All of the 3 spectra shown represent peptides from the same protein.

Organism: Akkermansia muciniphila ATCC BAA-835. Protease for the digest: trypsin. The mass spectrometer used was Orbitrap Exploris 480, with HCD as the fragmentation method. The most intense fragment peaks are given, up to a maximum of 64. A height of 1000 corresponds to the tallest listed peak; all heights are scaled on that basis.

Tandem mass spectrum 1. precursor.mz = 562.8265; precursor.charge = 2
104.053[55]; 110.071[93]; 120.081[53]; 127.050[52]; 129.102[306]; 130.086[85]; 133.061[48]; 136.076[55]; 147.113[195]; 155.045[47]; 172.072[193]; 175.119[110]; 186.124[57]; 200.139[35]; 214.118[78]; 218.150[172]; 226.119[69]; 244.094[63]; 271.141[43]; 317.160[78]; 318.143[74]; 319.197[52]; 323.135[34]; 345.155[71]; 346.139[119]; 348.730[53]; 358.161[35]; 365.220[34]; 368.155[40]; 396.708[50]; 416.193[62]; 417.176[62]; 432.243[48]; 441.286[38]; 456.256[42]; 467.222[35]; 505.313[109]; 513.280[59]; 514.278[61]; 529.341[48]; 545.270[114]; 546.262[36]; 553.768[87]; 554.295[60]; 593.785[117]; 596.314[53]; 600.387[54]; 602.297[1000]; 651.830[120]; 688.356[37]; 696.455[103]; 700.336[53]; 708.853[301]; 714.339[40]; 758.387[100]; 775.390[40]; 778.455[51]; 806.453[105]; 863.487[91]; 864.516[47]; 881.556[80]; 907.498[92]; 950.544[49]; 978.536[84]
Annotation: 129.102 (y1-H2O) | 130.086 (y1-NH3) | 147.113 (y1) | 200.139 (y2-H2O) | 218.150 (y2) | 244.094 (b2) | 319.197 (y3) | 323.135 (b3-H2O) | 441.286 (y8²⁺) | 505.313 (y9²⁺) | 596.314 (b5) | 778.455 (a7) | 806.453 (b7) | 881.556 (y8) | 907.498 (b8) | 950.544 (a9) | 978.536 (b9)
ID: DQPRVPITAK, 99%

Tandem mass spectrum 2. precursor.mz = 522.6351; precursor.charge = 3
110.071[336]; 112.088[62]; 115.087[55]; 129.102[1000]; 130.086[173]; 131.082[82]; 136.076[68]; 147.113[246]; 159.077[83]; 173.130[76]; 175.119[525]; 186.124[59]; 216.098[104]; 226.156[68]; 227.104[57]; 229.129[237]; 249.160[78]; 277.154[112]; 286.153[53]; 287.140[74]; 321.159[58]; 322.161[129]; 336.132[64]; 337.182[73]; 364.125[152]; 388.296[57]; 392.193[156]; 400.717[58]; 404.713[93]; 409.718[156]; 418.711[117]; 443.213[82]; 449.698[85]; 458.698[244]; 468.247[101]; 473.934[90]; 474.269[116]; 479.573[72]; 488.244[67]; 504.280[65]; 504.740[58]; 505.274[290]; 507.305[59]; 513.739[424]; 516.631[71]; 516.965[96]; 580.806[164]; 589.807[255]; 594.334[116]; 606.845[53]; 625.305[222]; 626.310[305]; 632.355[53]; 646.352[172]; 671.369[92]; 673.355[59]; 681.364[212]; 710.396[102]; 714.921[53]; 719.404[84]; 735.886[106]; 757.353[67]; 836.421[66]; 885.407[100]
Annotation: 110.071 (H immonium) | 112.088 (R-NH3 immonium) | 129.102 (y1-H2O) | 130.086 (y1-NH3) | 136.076 (Y immonium) | 147.113 (y1) | 337.182 (b5²⁺) | 388.296 (y3) | 418.711 (b6²⁺) | 468.247 (b7²⁺) | 516.631 (precursor-H2O³⁺) | 516.965 (precursor-NH3³⁺) | 580.806 (b9-H2O²⁺) | 589.807 (b9²⁺) | 646.352 (b10²⁺) | 673.355 (b5) | 710.396 (b11²⁺) | 714.921 (y11²⁺) | 836.421 (b6)
ID: HLREHYVKDLKK, 99%

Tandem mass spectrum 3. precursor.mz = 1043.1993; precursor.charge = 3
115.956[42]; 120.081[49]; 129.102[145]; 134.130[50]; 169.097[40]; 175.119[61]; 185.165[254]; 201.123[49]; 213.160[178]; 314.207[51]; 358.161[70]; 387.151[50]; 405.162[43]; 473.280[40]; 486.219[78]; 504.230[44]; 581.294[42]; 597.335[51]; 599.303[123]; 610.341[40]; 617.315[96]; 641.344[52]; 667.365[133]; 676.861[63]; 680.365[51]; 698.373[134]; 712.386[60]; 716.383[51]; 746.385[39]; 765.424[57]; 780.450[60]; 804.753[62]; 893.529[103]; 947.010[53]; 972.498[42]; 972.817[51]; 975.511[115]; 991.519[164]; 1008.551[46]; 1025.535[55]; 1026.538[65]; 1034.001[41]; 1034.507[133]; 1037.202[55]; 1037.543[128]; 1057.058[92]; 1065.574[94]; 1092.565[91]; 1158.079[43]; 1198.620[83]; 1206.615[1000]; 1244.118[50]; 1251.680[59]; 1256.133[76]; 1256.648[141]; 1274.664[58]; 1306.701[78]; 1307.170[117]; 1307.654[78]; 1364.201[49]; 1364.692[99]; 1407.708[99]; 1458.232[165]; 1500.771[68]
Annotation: 175.119 (y1) | 185.165 (a2) | 201.123 (int(TV)) | 213.160 (b2) | 314.207 (b3) | 405.162 (int(TSDT)) | 473.280 (y4) | 599.303 (b6-H2O) | 610.341 (y5) | 617.315 (b6) | 667.365 (y6) | 698.373 (b7-H2O) | 716.383 (b7) | 780.450 (y7) | 893.529 (y8) | 947.010 (y18²⁺) | 975.511 (y19²⁺) | 991.519 (y9-NH3) | 1008.551 (y9) | 1037.202 (precursor-H2O³⁺) | 1037.543 (precursor-NH3³⁺) | 1057.058 (y20²⁺) | 1065.574 (y10) | 1092.565 (y21²⁺) | 1158.079 (y22²⁺) | 1206.615 (y23²⁺) | 1251.680 (y12) | 1256.133 (y24²⁺) | 1364.201 (y26²⁺) | 1364.692 (y26²⁺ isotope) | 1407.708 (y27²⁺) | 1458.232 (y28²⁺)
ID: VLTSDTVPMAYGPKVDCVSVGDLLGHAVQR, 99%

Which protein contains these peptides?
Ribose-phosphate pyrophosphokinase (prs, B2UL20).

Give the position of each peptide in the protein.
DQPRVPITAK (98-107), HLREHYVKDLKK (151-162), VLTSDTVPMAYGPKVDCVSVGDLLGHAVQR (267-296).

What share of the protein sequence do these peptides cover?
They account for 52 of the protein's 309 residues (17%).